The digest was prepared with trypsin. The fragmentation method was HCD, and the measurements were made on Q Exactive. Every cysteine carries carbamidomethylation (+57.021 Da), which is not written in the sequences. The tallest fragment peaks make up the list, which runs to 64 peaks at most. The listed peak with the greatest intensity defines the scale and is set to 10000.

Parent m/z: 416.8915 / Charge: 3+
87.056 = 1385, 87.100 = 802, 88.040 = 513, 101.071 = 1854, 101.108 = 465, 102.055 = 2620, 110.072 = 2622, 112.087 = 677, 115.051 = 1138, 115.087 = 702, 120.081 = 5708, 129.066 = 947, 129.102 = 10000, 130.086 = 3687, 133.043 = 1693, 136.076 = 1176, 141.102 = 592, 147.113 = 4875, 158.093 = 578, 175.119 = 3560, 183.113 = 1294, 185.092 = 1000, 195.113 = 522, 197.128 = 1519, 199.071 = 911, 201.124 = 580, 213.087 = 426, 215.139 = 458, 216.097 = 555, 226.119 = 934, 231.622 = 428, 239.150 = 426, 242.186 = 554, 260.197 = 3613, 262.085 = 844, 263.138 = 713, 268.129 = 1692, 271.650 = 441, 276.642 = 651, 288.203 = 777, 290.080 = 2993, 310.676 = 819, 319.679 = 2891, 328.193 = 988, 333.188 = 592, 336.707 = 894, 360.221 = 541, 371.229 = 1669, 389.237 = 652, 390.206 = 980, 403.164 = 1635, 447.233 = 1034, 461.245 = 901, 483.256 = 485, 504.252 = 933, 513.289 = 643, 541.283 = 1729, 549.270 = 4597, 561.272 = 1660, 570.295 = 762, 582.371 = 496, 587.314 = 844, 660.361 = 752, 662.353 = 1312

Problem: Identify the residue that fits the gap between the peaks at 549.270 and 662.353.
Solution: The step is 113.083; leucine or isoleucine (L/I) has residue mass 113.084 and matches it.

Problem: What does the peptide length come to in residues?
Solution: It has 10 residues.

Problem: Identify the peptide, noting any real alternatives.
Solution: {"KKDSQICELK": "secure"}

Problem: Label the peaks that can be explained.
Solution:
imm(D): 88.04
imm(Q): 101.07
a1: 101.11
imm(E): 102.06
b2++: 129.10
y1-NH3: 130.09
imm(C(cam)): 133.04
y1: 147.11
y2-H2O: 242.19
y2: 260.20
y3-H2O: 371.23
y3: 389.24
int. ICE: 403.16
y4: 549.27
b5: 587.31
y5: 662.35

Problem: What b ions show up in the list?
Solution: b2 and b5.